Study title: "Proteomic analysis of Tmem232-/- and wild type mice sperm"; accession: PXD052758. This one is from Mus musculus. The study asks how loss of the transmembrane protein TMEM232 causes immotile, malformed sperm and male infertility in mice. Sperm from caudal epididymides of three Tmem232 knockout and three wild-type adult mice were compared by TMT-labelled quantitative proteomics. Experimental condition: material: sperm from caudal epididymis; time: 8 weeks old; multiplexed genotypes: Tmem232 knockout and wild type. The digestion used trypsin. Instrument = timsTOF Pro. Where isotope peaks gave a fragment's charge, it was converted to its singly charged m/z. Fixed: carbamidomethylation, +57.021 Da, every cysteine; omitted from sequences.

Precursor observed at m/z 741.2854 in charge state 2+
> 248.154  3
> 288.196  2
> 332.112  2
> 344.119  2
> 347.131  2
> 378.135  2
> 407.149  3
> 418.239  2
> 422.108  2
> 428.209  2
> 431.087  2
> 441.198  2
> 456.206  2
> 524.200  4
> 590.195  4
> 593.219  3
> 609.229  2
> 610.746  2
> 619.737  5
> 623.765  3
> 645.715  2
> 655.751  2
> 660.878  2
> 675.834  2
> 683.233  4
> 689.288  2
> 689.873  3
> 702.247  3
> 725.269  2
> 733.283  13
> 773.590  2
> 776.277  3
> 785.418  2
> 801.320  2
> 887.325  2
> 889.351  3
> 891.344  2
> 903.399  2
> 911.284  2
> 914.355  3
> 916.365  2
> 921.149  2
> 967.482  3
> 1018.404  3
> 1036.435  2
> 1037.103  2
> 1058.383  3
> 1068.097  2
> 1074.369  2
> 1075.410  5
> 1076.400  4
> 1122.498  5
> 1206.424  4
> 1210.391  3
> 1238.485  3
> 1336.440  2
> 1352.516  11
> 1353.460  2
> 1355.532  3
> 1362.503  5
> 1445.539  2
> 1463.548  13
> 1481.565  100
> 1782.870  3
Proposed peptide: ENYGELADCCTK with a sodium ion in place of a proton (+21.982 Da) (unlocalised) [high]
From protein: Albumin (Alb, P07724)
Measured neutral mass: 1480.556 Da
Peak labels: 407.15 (b3+); 593.22 (b5+); 610.75 (y10-H2O++); 619.74 (y10++); 689.29 (b6-NH3+); 776.28 (y6+); 889.35 (y7+); 914.36 (b8+); 1018.40 (y8+); 1058.38 (y9-NH3+); 1074.37 (b9+); 1075.41 (y9+); 1238.49 (y10+); 1352.52 (y11+); 1481.57 (precursor+)